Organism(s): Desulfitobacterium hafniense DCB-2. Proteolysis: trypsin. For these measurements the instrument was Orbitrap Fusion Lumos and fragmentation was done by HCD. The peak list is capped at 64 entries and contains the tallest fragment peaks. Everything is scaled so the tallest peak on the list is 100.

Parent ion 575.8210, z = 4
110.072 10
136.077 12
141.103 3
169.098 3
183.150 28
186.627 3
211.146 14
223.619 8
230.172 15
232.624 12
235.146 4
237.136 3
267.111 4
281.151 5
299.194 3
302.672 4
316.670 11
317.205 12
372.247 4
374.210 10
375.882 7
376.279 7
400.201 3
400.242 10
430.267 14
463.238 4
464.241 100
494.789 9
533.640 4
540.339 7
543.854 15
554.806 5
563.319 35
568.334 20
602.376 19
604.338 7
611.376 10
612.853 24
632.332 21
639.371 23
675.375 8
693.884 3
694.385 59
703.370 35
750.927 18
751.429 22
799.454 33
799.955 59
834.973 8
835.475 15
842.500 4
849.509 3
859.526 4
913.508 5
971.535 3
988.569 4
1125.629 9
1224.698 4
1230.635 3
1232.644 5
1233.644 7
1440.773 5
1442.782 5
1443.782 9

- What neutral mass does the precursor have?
  The expression (m/z − 1.00728) × 4 evaluates to 2299.255 Da.

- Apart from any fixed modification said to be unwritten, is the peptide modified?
  Yes. On the peptide: a TMT 6/10/11-plex tag on the N-terminus, oxidation on M2 and a TMT 6/10/11-plex tag on K16.

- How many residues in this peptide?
  It has 16 residues.

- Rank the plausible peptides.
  {"[+229.1629]-SM[+15.9949]PAAPIYVHETRPEK[+229.1629]": 0.99}

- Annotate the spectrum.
  110.07	imm(H)
136.08	imm(Y)
141.10	PA-CO internal
169.10	PA internal
183.15	PI-CO internal
211.15	PI internal
230.17	intact tag
237.14	VH internal
267.11	HE internal
317.21	b1+
374.21	PIY internal
375.88	y7+++
376.28	y1+
400.20	YVH internal
400.24	b2-CH4SO+
430.27	y5++
464.24	b2+
494.79	y6++
554.81	y7-NH3++
563.32	y7++
568.33	b4-CH4SO+
602.38	y3+
604.34	y8-NH3++
612.85	y8++
632.33	b4+
639.37	b5-CH4SO+
675.38	a5+
694.39	y9++
703.37	b5+
750.93	y10++
751.43	y10++ 13C
799.45	y11++
799.96	y11++ 13C
834.97	y12++
835.48	y12++ 13C
842.50	y5-NH3+
849.51	b7-CH4SO+
859.53	y5+
913.51	b7+
971.54	y6-NH3+
988.57	y6+
1125.63	y7+
1224.70	y8+

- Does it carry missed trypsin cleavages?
  Zero.